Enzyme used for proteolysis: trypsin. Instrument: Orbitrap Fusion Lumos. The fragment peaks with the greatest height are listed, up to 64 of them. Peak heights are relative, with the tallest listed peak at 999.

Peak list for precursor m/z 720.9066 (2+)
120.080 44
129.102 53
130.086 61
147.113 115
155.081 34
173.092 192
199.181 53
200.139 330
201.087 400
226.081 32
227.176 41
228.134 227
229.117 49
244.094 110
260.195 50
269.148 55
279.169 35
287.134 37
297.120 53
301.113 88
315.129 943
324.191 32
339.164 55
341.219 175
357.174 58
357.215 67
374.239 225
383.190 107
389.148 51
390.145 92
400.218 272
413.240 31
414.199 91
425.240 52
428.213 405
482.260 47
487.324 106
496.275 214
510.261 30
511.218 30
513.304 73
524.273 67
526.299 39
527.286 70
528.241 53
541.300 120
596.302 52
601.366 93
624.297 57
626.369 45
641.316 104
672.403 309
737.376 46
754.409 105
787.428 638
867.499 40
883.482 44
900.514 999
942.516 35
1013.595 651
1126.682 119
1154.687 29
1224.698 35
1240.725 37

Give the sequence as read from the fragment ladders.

For precursor m/z 720.9066 and charge 2+: neutral mass 1439.799 Da.

y ladder, starting at 19.018 for water plus a proton, read from the C-terminus:
y1 147.113: +128.095 = K
y2 260.195: +113.082 = L/I
y3 374.239: +114.044 = N
y4 487.324: +113.085 = L/I
y5 601.366: +114.042 = N
y6 672.403: +71.037 = A
y7 787.428: +115.025 = D
y8 900.514: +113.086 = L/I
y9 1013.595: +113.081 = L/I
y10 1126.682: +113.087 = L/I
y11 1240.725: +114.043 = N
MH+ - last y ion: 200.08 = a gap that may be A + E (this step gives no order)

With a proton (1.007) as the starting point, the b ladder from the N-terminus reads:
b2 201.087: +200.080 = a gap that may be A + E (this step gives no order)
b3 315.129: +114.042 = N
b4 428.213: +113.084 = L/I
b5 541.300: +113.087 = L/I

These steps get as far as <200.080>NLLLDANLNLK, leaving the gaps open. I and L are not distinguished.

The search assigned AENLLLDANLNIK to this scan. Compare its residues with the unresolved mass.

AE accounts for the 200.080 gap (calc. 200.080).
Total: 1439.798 Da calculated, 1439.799 Da from the precursor.

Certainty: secure
Matched peaks: y1 = 147.113 | y2 = 260.195 | y3 = 374.239 | y4 = 487.324 | y5 = 601.366 | y6 = 672.403 | y7 = 787.428 | y8 = 900.514 | y9 = 1013.595 | y10 = 1126.682 | y11 = 1240.725 | b2 = 201.087 | b3 = 315.129 | b4 = 428.213 | b5 = 541.300 | y1-H2O = 129.102 | y1-NH3 = 130.086 | y3-NH3 = 357.215 | y8-NH3 = 883.482 | b3-H2O = 297.120 | b5-NH3 = 524.273 | a2 = 173.092 | a3 = 287.134 | a4 = 400.218 | a5 = 513.304 | int(LL-CO) = 199.181 | int(NL-CO) = 200.139 | int(EN-H2O) = 226.081 | int(LL) = 227.176 | int(NL) = 228.134 | int(LD) = 229.117 | int(EN) = 244.094 | int(DAN) = 301.113 | int(ENL-H2O) = 339.164 | int(NLL) = 341.219 | int(ENL) = 357.174 | int(LLDA) = 413.240 | int(LDAN) = 414.199